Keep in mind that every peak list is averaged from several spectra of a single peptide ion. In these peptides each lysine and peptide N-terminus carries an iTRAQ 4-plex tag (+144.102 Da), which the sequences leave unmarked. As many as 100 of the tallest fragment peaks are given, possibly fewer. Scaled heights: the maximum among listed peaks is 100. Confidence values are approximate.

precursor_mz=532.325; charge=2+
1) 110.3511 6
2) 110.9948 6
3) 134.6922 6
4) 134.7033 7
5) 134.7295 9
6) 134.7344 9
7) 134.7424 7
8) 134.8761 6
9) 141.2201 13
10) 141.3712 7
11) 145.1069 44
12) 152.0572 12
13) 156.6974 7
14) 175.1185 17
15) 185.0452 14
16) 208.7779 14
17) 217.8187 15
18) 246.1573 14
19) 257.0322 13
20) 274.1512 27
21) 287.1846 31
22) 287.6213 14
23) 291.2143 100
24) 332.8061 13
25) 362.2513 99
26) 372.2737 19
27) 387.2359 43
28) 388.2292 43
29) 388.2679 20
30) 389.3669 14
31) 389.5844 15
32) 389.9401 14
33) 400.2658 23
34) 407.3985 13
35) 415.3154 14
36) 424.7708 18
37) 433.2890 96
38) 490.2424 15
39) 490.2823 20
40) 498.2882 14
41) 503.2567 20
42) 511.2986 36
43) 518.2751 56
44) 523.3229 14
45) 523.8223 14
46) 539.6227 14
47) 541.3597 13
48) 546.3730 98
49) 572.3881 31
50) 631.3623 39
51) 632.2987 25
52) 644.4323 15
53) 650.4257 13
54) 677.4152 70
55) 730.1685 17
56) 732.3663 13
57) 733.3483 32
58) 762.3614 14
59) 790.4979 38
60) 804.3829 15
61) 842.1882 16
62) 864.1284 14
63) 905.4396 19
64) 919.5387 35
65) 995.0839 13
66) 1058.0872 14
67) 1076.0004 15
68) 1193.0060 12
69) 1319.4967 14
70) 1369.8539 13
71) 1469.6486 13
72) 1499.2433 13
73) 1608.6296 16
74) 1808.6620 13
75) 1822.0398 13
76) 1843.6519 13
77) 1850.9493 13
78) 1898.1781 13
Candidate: EIMLAAK
Confidence in the match: 99%
Monoisotopic mass: 1062.6351 Da
Fragment annotation:
ion	m/z
cleaved tag	145.1069
a1	246.1573
b1	274.1512
y1	291.2143
y2	362.2513
b2	387.2359
y3	433.2890
a3	490.2823
b3	518.2751
parent-H2O++	523.3229
parent-H2O++ iso1	523.8223
y4	546.3730
b4	631.3623
y5	677.4152
y6	790.4979

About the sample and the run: Sample origin: Plasmodium falciparum. The fragments were produced by HCD.